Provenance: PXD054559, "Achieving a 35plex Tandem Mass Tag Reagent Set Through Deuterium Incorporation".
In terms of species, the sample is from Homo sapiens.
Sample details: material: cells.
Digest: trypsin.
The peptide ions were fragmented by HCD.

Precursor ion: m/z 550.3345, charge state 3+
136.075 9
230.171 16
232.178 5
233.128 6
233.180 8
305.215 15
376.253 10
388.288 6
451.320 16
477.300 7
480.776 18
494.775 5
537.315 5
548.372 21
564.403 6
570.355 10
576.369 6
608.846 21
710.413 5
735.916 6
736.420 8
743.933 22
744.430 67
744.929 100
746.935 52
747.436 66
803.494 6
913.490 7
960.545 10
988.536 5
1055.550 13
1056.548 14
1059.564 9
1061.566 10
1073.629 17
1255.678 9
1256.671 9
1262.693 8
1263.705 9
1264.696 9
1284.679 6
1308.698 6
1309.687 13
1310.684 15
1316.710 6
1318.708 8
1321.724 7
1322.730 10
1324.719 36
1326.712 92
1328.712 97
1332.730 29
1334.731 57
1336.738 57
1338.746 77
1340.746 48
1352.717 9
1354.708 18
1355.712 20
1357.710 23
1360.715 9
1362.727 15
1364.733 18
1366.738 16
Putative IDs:
1. [TMTpro]-ATVLTTERK[TMTpro] with a sodium ion in place of a proton (+21.982 Da); the site is not settled (toss-up, 40%)
Precursor neutral mass: 1647.982 Da
Explained peaks:
| m/z | ion |
|---|---|
| 305.215 | whole tag |
| 376.253 | b1 |
| 451.320 | y1 |
| 477.300 | b2 |
| 480.776 | y5++ |
| 537.315 | y6++ |
| 548.372 | a3 |
| 576.369 | b3 |
| 960.545 | y5 |
| 1073.629 | y6 |